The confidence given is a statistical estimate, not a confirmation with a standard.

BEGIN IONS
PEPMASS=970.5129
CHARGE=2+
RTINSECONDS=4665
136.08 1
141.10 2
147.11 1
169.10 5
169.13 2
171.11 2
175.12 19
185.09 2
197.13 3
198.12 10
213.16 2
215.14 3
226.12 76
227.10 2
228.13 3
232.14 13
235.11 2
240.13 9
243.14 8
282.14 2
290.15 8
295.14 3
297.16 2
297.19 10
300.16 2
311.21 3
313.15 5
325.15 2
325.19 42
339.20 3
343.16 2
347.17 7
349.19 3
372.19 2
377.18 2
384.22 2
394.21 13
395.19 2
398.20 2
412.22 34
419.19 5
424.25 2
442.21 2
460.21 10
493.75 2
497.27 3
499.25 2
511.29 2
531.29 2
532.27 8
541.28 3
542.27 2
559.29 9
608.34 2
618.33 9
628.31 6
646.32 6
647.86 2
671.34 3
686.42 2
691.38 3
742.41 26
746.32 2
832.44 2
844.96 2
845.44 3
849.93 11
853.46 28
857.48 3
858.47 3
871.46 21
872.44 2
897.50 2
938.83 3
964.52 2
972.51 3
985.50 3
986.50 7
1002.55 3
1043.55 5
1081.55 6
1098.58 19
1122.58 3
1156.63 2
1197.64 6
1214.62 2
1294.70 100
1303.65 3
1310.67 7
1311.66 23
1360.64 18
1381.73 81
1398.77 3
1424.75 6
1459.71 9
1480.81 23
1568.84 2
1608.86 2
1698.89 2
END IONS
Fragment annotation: y1 at 175.12, y2 at 290.15, y3 at 419.19, y4 at 532.27, y6 at 742.41, y7 at 871.46, y9 at 1098.58, y10 at 1197.64, y11 at 1294.70, y11++ at 647.86, y12 at 1381.73, y13 at 1480.81, y14 at 1608.86, y15++ at 853.46, b2 at 235.11, b5 at 559.29, b6 at 646.32, y9-NH3 at 1081.55, b4-H2O at 442.21, b5-H2O at 541.28, b6-H2O at 628.31, a5 at 531.29, int. PV-CO at 169.13, int. SP at 185.09, int. PV at 197.13, int. PQ-CO at 198.12, int. PQ at 226.12, int. EP at 227.10, int. QV at 228.13, int. SPQ-H2O at 295.14, int. SPQ at 313.15, int. PQV at 325.19, int. SPQV at 412.22, int. PVQV at 424.25, int. PQVSPV at 608.34
Putative peptide: FSPQVSPVQVEPILEDR [near certain, 99%]
Mods: none
Intensity explained: 67%
Bonds covered: 13 of 16
Protein match: Sigma-54 dependent transcriptional regulator, Fis family (MXAN_1345, Q1DCM1)
Taxon: Myxococcus xanthus
Precursor neutral mass: 1939.011 Da
Residues whose order the peaks leave open: F1-S2, Q9-V10, P12-I13

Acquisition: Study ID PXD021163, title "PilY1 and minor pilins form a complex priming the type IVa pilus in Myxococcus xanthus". The sample comes from Myxococcus xanthus DK 1622. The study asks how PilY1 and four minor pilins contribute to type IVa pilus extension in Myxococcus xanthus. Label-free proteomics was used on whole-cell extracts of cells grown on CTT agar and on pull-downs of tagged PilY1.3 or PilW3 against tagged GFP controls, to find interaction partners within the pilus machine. Sample conditions: strain: DK1622 derivative. Proteins were digested with trypsin. Instrument: Q Exactive.